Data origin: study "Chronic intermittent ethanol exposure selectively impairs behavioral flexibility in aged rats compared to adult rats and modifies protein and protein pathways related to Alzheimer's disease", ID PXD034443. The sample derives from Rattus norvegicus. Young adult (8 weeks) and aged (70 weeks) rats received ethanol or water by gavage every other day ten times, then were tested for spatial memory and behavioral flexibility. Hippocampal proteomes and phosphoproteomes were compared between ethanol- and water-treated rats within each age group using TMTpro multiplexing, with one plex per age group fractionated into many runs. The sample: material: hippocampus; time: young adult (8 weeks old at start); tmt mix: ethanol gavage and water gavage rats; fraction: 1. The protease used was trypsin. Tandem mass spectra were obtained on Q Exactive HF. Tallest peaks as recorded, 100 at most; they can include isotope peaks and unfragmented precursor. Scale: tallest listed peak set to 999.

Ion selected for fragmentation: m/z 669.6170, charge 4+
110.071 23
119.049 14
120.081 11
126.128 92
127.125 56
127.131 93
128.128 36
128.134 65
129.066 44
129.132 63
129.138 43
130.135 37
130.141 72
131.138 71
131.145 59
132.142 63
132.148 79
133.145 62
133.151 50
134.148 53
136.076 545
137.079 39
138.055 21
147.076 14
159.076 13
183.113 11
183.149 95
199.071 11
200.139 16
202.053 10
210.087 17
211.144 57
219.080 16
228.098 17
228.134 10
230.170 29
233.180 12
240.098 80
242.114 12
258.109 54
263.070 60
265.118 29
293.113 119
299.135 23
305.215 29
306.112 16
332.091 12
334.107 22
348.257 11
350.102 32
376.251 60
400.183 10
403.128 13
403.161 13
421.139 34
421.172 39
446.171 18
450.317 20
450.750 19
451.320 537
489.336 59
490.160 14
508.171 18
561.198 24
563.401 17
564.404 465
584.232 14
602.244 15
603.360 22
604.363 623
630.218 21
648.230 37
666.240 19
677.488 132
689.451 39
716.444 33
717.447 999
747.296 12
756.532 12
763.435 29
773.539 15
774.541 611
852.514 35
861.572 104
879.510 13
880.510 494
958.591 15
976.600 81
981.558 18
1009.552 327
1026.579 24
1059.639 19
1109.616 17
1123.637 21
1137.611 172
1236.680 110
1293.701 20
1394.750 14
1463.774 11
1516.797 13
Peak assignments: 126.128: tag reporter, 127.125: tag reporter, 127.131: tag reporter, 128.128: tag reporter, 128.134: tag reporter, 129.132: tag reporter, 129.138: tag reporter, 130.135: tag reporter, 130.141: tag reporter, 131.138: tag reporter, 131.145: tag reporter, 132.142: tag reporter, 132.148: tag reporter, 133.145: tag reporter, 133.151: tag reporter, 134.148: tag reporter, 136.076: imm(Y), 137.079: imm(Y) 13C, 159.076: int(GT), 183.149: int(PL-CO), 200.139: int(QV-CO), 211.144: int(PL), 219.080: int(AM(ox)), 228.134: int(QV), 240.098: int(EQ-H2O), 258.109: int(EQ), 263.070: int(M(ox)D), 265.118: int(YE-CO), 293.113: int(YE), 305.215: whole tag, 306.112: int(SAM(ox)), 332.091: int(M(ox)DS-H2O), 334.107: int(AM(ox)D), 348.257: a1, 350.102: int(M(ox)DS), 376.251: b1, 403.161: int(YEQ-H2O), 421.139: int(SAM(ox)D), 421.172: int(YEQ), 451.320: y1, 489.336: b2, 564.404: y2, 604.363: b3, 677.488: y3, 689.451: a4, 717.447: b4, 756.532: y4-H2O, 774.541: y4, 852.514: a5, 861.572: y5, 880.510: b5, 958.591: y6-H2O, 976.600: y6, 981.558: a6, 1009.552: b6, 1059.639: y7-CH4SO, 1109.616: a7, 1123.637: y7, 1137.611: b7, 1236.680: b8, 1293.701: b9, 1394.750: b10, 1463.774: b11-H2O
ID: (tmtpro)-AIDIYEQVGTSAM(ox)DSPLLK(tmtpro)
Probability correct: 0.99
Modified residues: a TMTpro tag on the N-terminus, oxidation on M13 and a TMTpro tag on K19 | Chemical formula: C106[13C]14H197N23[15N]4O38S | Calculated monoisotopic mass: 2674.4385 Da | Bonds covered: 17 of 18 | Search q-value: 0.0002 | Protein match: Alpha-soluble NSF attachment protein (Napa, P54921) | Precursor neutral mass: 2674.439 Da | Order taken from the database: S11-A12